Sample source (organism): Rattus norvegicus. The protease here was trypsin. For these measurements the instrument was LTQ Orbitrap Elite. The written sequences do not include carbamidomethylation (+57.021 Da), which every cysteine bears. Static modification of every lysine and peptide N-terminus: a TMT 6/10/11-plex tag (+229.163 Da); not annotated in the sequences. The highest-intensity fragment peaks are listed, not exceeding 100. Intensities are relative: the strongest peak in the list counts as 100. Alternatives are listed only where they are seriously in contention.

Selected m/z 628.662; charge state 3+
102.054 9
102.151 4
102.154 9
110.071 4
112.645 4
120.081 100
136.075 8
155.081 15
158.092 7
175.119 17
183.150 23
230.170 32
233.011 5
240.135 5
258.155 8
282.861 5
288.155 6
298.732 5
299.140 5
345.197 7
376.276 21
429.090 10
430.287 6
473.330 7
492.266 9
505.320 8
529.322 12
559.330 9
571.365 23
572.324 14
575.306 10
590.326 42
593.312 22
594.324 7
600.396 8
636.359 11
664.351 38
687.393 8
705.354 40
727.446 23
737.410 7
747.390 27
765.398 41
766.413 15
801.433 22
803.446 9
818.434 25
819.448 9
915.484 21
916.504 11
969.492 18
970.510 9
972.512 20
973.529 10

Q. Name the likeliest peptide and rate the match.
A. DFTATFGPLDSLNTR - confident, 99%

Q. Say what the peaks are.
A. {"120.081": "F immonium", "155.081": "internal-GP", "158.092": "y1-NH3", "175.119": "y1", "230.170": "intact tag", "258.155": "y2-H2O", "345.197": "b1", "492.266": "b2", "575.306": "b3-H2O", "590.326": "y5", "593.312": "b3", "636.359": "a4", "664.351": "b4", "705.354": "y6", "747.390": "b5-H2O", "765.398": "b5", "818.434": "y7", "915.484": "y8", "969.492": "b7", "972.512": "y9"}

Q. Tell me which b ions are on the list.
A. b1, b2, b3, b4, b5 and b7.